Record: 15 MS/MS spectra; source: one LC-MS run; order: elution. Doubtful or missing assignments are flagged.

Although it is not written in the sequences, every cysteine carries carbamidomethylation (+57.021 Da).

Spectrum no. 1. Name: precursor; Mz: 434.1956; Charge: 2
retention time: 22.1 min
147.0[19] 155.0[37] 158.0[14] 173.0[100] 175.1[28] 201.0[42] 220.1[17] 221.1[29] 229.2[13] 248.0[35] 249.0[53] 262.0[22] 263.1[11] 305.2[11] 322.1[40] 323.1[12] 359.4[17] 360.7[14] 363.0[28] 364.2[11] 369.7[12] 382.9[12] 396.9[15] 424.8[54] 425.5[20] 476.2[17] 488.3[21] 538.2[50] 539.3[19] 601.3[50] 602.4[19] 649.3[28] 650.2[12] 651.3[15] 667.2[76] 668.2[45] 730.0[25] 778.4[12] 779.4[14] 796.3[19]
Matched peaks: y1 +R (175.1); y2 +F (322.1); y4 +SE (538.2); y5 +E (667.2); y6 +E (796.3); b2 +AE (201.0); y1-NH3 (158.0); y5-H2O (649.3); a2 (173.0); precursor-H2O++ (424.8); y4 isotope (539.3)
What it could be:
- AEESEFR, probability 95%
Mass error: -0.4 ppm
Bond coverage: 5 of 6
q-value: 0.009
Observed mass: 866.377 Da
Order not fixed by the main ion series: S4-E5

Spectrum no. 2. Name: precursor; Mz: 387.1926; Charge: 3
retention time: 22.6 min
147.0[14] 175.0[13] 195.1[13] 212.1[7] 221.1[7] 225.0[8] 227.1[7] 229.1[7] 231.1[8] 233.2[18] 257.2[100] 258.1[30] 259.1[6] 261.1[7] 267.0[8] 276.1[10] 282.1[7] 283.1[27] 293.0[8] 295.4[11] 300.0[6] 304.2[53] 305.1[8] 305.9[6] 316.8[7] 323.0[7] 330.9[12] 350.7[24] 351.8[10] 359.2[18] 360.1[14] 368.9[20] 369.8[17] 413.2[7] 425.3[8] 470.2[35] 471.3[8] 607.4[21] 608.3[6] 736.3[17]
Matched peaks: y1 +R (175.0); y2 +T (276.1); y3 +H (413.2); y4 +G (470.2); y5 +H (607.4); y5++ (304.2); y6 +E (736.3); y6++ (368.9); y7++ +L (425.3); a2 (283.1); y4 isotope (471.3); y5 isotope (608.3)
What it could be:
- YFLEHGHTR, probability 99%
Mass error: -0.9 ppm
Bond coverage: 7 of 8
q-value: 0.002
Observed mass: 1158.556 Da
Order not fixed by the main ion series: Y1-F2

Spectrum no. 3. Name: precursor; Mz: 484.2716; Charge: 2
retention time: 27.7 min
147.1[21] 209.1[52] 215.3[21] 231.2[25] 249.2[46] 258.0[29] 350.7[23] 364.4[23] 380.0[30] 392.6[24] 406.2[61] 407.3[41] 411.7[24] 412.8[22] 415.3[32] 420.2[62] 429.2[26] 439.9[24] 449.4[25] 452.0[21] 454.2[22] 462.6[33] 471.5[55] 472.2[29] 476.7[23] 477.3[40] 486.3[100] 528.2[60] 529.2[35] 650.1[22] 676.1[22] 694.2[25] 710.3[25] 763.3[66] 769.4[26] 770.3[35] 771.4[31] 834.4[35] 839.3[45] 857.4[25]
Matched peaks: none made
What it could be: unknown
Observed mass: 966.529 Da

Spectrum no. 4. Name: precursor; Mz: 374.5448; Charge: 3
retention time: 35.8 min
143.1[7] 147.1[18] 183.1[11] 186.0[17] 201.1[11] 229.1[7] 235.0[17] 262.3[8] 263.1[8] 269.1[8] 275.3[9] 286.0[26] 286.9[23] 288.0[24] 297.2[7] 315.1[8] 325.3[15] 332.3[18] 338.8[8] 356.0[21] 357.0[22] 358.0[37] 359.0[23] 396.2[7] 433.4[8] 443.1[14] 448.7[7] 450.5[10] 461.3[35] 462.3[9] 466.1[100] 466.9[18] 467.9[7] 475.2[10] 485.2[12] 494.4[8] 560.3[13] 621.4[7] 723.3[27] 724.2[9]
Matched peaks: y1 +K (147.1); y2 +K (275.3); y3 +G (332.3); y4 +E (461.3); y5 +V (560.3); y6 +Y (723.3); b2 +ID (229.1); b3 +G (286.0); y3-NH3 (315.1); a2 (201.1); y4 isotope (462.3); y6 isotope (724.2)
What it could be:
- IDGIYVEGKK, probability 99%
Mass error: -0.2 ppm
Bond coverage: 8 of 9
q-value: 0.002
Observed mass: 1120.613 Da
Order not fixed by the main ion series: I1-D2

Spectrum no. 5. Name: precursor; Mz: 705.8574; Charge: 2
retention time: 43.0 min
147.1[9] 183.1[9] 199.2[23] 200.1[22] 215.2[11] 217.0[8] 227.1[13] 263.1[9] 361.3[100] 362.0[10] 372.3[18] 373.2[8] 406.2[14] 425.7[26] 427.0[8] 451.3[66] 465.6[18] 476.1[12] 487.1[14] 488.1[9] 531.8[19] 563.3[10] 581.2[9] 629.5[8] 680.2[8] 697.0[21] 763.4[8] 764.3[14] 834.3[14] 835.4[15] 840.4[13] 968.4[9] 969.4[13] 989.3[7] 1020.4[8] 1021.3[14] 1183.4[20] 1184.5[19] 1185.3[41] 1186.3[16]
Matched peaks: y1 +K (147.1); y3 +TI (361.3); y5 +GY (581.2); y6 +V (680.2); y7 +C (840.4); y8 +Q (968.4); y10 +SQ (1183.4); y5-H2O (563.3); precursor-H2O++ (697.0); y10 isotope (1184.5)
What it could be:
- QVSQQCVGYTIK, probability 95%
Mass error: +2.1 ppm
Bond coverage: 7 of 11
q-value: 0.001
Observed mass: 1409.700 Da
Order not fixed by the main ion series: Q1-V2, S3-Q4, G8-Y9, T10-I11

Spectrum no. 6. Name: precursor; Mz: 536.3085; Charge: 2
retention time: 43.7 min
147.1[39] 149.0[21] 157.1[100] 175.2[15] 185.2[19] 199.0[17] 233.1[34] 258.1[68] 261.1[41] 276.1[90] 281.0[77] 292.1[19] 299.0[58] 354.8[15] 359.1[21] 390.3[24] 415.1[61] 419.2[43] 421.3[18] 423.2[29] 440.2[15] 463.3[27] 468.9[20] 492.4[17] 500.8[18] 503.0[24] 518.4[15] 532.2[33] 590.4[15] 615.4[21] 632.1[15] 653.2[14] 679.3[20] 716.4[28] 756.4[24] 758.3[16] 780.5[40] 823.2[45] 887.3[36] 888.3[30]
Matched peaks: none made
What it could be: no reliable match
Observed mass: 1070.602 Da

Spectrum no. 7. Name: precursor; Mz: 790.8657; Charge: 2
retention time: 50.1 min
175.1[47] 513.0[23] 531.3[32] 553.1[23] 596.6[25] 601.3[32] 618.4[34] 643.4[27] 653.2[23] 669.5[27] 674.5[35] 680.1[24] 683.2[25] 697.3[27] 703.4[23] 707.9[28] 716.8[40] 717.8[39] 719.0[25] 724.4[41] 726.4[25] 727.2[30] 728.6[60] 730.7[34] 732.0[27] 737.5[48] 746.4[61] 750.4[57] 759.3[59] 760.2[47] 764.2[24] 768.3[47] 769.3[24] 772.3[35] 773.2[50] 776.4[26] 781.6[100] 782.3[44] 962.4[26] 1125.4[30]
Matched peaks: none made
What it could be: unassigned
Observed mass: 1579.717 Da

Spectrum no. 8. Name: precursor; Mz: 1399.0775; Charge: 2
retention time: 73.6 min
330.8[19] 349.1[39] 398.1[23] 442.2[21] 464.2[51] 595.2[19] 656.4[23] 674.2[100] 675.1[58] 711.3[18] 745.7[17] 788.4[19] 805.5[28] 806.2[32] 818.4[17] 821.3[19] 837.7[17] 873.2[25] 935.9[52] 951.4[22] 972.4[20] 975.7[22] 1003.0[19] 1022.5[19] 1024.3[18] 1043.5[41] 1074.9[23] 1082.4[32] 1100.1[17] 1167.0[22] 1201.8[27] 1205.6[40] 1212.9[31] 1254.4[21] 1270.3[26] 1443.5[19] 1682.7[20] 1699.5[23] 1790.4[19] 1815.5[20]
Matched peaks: y3 +DSK (349.1); y4 +D (464.2); y6 +PI (674.2); y7 +M(+15.99) (821.3); y11 (1270.3); y19++ (1082.4); b10 (951.4); y17-H2O++ (972.4); b9-H2O (818.4); b17-NH3 or y15-NH3 (1682.7); y15 or b17 (1699.5); y6 isotope (675.1)
What it could be:
- GVSMSDGTTDFQETAGDYNM(+15.99)PIDDSK, probability 80%
- GVSM(+15.99)SDGTTDFQETAGDYNMPIDDSK, probability 10%
The fragments leave the site open.
Observed mass: 2796.140 Da

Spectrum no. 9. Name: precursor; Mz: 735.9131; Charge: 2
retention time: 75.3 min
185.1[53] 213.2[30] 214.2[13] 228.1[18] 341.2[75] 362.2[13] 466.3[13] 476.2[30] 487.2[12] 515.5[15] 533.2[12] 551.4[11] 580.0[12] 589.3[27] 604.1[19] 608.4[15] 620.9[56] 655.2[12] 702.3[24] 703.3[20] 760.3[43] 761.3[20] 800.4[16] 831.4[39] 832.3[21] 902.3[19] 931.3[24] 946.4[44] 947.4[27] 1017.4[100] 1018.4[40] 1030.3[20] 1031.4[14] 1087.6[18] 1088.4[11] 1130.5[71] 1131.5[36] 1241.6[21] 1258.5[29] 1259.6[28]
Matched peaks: none made
What it could be: unknown
Observed mass: 1469.812 Da

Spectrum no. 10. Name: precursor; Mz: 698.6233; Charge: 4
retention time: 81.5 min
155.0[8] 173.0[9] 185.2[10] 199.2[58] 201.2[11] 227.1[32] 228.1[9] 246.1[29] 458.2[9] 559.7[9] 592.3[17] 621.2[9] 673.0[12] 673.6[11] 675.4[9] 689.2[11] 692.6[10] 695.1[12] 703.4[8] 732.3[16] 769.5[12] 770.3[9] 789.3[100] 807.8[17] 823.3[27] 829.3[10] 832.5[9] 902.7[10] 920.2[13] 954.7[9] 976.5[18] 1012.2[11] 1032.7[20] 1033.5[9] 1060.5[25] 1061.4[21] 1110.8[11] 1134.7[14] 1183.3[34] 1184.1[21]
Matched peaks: y2 +VK (246.1); y4 +PD (458.2); y5 +Y (621.2); y13++ (769.5); y15++ +EH (902.7); y17++ +LF (1032.7); y19++ +GF (1134.7); y20++ +P (1183.3); y20+++ (789.3); b2 +LI (227.1); b14++ (807.8); y7-H2O (832.5); a2 (199.2)
What it could be:
- LIVTPGFLFEHPVYEAQTKYPDVK, probability 90%
Mass error: +0.3 ppm
Bond coverage: 10 of 23
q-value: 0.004
Observed mass: 2790.464 Da
Order not fixed by the main ion series: V3-T4, G6-F7, L8-F9, E10-H11, P12-Y14, E15-K19, P21-D22, V23-K24

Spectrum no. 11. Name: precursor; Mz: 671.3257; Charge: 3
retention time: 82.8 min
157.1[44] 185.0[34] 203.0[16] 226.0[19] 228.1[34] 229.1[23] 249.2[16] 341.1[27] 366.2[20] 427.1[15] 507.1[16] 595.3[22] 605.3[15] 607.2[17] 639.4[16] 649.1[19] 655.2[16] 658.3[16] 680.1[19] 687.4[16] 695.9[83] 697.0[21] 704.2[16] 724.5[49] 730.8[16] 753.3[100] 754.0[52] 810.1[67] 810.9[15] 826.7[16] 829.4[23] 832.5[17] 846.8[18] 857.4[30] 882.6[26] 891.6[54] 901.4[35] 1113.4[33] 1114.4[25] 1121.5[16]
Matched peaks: y9 (1121.5); y10++ +R (639.4); y11++ +I (695.9); y12++ +D (753.3); y13++ +I (810.1); b4 (507.1); y14-H2O++ (882.6); a2 (203.0); a3 (366.2); y14++ or b7 (891.6)
What it could be:
- DDYIDIREENVENFIK, probability 55%
Observed mass: 2010.955 Da

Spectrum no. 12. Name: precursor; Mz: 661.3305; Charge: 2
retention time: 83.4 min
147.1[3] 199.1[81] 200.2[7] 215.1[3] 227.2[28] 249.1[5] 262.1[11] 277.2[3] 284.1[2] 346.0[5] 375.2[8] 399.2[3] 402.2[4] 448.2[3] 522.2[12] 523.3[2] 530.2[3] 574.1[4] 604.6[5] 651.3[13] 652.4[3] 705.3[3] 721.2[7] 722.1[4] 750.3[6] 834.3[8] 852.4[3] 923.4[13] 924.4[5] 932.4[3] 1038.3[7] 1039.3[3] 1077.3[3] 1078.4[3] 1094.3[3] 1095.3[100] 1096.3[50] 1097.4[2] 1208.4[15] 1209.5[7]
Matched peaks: none made
What it could be: unknown
Observed mass: 1320.646 Da

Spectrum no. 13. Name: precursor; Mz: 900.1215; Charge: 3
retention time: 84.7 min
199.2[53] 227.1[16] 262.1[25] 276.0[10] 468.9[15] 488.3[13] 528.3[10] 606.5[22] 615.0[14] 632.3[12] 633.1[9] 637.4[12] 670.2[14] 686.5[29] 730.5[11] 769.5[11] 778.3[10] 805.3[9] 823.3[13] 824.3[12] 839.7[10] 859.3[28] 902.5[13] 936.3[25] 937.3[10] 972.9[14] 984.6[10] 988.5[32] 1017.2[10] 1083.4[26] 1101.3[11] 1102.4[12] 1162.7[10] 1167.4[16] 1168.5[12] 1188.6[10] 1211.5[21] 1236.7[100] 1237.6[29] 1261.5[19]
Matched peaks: y2 +DK (262.1); y4 +II (488.3); y6 +NQ (730.5); y7 +E (859.3); y8 +E (988.5); y10 +CL (1261.5); y16++ (972.9); y21++ (1236.7); b2 +II (227.1); y9-H2O (1083.4); a2 (199.2); b20++ or b11 (1162.7)
What it could be:
- IIPVDSEHSAIFQCLEENQIIDK, probability 90%
Mass error: +4.0 ppm
Bond coverage: 8 of 22
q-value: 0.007
Observed mass: 2697.343 Da
Order not fixed by the main ion series: P3-E7, H8-Q13, C14-L15, N18-Q19, D22-K23

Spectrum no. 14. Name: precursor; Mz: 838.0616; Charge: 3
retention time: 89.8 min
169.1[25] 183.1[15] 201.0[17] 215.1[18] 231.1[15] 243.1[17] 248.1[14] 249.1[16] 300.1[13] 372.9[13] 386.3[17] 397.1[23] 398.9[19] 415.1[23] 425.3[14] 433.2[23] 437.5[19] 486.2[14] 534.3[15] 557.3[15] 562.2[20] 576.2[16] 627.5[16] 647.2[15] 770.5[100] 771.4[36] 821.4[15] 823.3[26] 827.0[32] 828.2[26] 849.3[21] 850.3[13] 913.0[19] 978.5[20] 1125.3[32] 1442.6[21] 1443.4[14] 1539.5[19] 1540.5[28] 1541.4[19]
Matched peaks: none made
What it could be: not identified
Observed mass: 2511.163 Da

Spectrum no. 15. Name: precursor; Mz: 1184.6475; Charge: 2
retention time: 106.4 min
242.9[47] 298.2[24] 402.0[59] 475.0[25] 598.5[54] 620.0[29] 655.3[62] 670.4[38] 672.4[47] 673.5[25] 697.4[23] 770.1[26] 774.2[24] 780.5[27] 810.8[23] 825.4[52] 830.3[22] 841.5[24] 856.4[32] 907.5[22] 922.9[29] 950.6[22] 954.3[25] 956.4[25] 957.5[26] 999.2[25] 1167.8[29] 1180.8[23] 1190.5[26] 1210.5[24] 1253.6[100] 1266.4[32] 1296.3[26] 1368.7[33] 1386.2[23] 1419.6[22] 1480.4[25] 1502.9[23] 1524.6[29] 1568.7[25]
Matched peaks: none made
What it could be: not identified
Observed mass: 2367.280 Da

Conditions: Organism(s): Filifactor alocis. The sample: material: cells; medium: fastidious anaerobe agar; time: 3 days; extract: tryptic digest (PreOmics iST). Proteins were cut into peptides with trypsin. Fragmentation was carried out by HCD, with Orbitrap Fusion as the instrument. Expect fragment mass errors of up to 0.5 m/z.